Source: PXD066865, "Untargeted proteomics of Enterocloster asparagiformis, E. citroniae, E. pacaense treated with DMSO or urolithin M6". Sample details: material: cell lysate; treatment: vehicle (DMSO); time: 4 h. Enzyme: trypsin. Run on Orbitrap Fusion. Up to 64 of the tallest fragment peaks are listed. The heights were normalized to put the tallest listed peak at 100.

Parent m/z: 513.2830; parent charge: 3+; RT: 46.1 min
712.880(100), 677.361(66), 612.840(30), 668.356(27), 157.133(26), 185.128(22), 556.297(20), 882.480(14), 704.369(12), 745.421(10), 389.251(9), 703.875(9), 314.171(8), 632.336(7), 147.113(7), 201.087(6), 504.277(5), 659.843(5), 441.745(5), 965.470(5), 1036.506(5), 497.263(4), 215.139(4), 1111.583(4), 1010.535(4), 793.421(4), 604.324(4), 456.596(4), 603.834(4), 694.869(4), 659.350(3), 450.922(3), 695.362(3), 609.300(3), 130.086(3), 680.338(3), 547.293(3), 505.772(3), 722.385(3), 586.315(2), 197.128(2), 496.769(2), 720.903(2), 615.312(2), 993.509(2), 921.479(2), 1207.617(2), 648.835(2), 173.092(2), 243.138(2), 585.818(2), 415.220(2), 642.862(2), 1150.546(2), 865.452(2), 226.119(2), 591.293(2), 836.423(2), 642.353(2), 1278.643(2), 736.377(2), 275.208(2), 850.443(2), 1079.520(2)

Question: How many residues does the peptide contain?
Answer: A total of 13 residues.

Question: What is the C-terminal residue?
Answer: K, that is, lysine.

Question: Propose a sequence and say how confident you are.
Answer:
1) IAELTQHLQDNKK (99%)

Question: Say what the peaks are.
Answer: 147.113 -> y1, 275.208 -> y2, 389.251 -> y3, 504.277 -> y4, 632.336 -> y5, 745.421 -> y6, 882.480 -> y7, 441.745 -> y7²⁺, 1010.535 -> y8, 505.772 -> y8²⁺, 1111.583 -> y9, 556.297 -> y9²⁺, 612.840 -> y10²⁺, 677.361 -> y11²⁺, 712.880 -> y12²⁺, 185.128 -> b2, 314.171 -> b3, 793.421 -> b7, 130.086 -> y1-NH3, 615.312 -> y5-NH3, 865.452 -> y7-NH3, 993.509 -> y8-NH3, 496.769 -> y8-H2O²⁺, 497.263 -> y8-NH3²⁺, 547.293 -> y9-H2O²⁺, 603.834 -> y10-H2O²⁺, 604.324 -> y10-NH3²⁺, 668.356 -> y11-H2O²⁺, 703.875 -> y12-H2O²⁺, 704.369 -> y12-NH3²⁺, 157.133 -> a2, 173.092 -> int. AE-CO, 197.128 -> int. LT-H2O, 201.087 -> int. AE, 215.139 -> int. LT, 415.220 -> int. AELT

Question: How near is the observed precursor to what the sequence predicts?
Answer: The calculated m/z comes out at 513.2826, for an error of +0.8 ppm.

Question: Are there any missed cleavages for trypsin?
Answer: It contains 1, located after K12.

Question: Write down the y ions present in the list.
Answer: y1, y2, y3, y4, y5, y6, y7, y8, y9, y10, y11 and y12.

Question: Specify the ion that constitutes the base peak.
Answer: The peak at m/z 712.880 is assigned to y12²⁺, which represents the last 12 residues (AELTQHLQDNKK), charge 2+.